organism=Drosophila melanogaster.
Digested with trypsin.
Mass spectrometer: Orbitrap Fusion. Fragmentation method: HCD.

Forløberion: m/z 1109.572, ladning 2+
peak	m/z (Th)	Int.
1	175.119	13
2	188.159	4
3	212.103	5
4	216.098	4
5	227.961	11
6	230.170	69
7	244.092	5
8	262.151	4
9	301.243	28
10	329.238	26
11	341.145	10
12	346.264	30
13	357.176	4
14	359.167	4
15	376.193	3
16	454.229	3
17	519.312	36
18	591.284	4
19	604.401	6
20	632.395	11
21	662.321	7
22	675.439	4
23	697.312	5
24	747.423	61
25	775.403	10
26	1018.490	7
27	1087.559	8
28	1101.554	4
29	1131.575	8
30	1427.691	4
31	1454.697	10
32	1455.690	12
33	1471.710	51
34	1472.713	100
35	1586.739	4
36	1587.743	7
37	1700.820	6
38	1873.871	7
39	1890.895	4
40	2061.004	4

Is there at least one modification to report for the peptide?
Yes, it is modified: a TMT 6/10/11-plex tag on the N-terminus and oxidation to kynurenine on W2.

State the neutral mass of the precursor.
2217.129 Da, where the mass equals 2 times (m/z − 1.00728).

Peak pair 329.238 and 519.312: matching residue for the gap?
The spacing of 190.074 matches tryptophan (W) with oxidation to kynurenine, whose residue mass is 190.074.

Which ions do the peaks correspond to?
175.12  y1 +R
262.15  y2 +S
376.19  y3 +N
591.28  y5 +NT
662.32  y6 +A
775.40  y7 +I
1018.49  y9 +NE
1131.58  y10 +I
1471.71  y13 +PNE
1586.74  y14 +D
329.24  b1 +[TMT6plex]-V
519.31  b2 +W[Trp->Kynurenin]
632.40  b3 +L
747.42  b4 +D
1087.56  b7 +PNE
359.17  y3-NH3
1454.70  y13-NH3
301.24  a1
604.40  a3
212.10  internal PN
216.10  internal NT
244.09  internal NE
341.15  internal PNE
357.18  internal NEI
454.23  internal PNEI
697.31  internal PNEINE
230.17  cleaved tag
1455.69  y13-NH3 isotope
1587.74  y14 isotope

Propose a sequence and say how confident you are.
* [TMT6plex]-VW[Trp->Kynurenin]LDPNEINEIANTNSR: fairly confident

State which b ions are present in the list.
b1, b2, b3, b4 and b7.

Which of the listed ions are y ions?
y1, y2, y3, y5, y6, y7, y9, y10, y13 and y14.